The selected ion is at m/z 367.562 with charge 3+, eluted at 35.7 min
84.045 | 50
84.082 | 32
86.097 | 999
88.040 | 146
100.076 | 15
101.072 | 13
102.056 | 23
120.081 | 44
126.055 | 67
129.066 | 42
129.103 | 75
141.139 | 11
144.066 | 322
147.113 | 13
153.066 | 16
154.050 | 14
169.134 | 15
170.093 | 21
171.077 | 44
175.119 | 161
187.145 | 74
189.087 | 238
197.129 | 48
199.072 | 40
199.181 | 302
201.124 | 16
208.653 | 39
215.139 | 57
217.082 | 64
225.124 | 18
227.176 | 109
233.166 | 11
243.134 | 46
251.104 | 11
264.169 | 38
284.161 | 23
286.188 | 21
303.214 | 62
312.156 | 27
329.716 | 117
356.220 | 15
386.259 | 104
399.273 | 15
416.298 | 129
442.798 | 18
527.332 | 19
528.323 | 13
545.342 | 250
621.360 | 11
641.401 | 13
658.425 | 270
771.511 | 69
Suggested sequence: EISLLEKLR
Assignment confidence: toss-up
Runners-up: EISLLKELR [long shot]
These differ by one swap of neighbours.
Observed mass: 1099.664 Da
Fragment ions, assuming the first:
  175.119 y(1)
  416.298 y(3)
  208.653 y(3)²⁺
  545.342 y(4)
  658.425 y(5)
  329.716 y(5)²⁺
  771.511 y(6)
  386.259 y(6)²⁺
  243.134 b(2)
  399.273 y(3)-NH3
  527.332 y(4)-H2O
  264.169 y(4)-H2O²⁺
  641.401 y(5)-NH3
  225.124 b(2)-H2O
  312.156 b(3)-H2O
  102.056 a(1)
  215.139 a(2)
  199.181 int(LL-CO)
  201.124 int(IS)
  227.176 int(LL)
  356.220 int(LLE)
  84.045 Imm-E-H2O
  84.082 Imm-K-NH3
  86.097 Imm-L/I

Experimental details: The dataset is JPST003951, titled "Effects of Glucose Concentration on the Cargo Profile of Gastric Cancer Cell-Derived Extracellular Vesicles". Origin (species): Mus musculus. Sample conditions: strain: GAN-KP gastric cancer cells; material: extracellular vesicles from conditioned medium. Proteolytic enzyme: trypsin. The mass spectrometer used for acquisition was Q Exactive.